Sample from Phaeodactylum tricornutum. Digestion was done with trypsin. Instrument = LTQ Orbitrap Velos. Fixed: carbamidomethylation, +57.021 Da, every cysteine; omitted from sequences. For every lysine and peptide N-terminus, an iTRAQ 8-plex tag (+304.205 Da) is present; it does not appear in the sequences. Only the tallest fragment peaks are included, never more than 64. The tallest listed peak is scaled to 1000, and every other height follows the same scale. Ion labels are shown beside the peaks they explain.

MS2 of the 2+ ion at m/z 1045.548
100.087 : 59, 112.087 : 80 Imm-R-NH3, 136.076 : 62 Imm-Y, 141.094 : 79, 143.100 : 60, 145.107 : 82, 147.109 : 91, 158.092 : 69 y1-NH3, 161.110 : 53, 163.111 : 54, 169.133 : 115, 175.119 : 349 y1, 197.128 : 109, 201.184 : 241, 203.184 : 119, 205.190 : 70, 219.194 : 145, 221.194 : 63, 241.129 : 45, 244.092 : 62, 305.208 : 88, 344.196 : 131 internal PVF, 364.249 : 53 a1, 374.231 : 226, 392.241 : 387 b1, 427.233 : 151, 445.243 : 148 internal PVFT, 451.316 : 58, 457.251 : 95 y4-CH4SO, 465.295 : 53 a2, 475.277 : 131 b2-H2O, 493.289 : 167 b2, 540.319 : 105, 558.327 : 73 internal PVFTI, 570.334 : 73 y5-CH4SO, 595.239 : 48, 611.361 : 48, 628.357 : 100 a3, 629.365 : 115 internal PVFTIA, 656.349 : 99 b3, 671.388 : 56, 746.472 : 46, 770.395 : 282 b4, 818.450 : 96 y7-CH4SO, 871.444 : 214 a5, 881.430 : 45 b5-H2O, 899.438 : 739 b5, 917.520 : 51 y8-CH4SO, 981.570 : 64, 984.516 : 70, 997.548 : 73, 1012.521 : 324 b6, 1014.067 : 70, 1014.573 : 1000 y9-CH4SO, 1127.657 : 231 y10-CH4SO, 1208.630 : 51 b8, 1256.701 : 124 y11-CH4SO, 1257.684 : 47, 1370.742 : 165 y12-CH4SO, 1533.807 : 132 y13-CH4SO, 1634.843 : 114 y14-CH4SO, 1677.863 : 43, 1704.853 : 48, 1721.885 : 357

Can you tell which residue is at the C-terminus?
That is arginine (R).

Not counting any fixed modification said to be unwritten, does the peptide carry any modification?
Yes. Present: oxidation on M14.

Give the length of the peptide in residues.
15 residues.

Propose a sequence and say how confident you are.
STYNEIPVFTIAQM(+15.99)R
Reliability: firm

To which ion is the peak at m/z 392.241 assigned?
The ion b1 accounts for m/z 392.241: the first residue (S), charge 1+.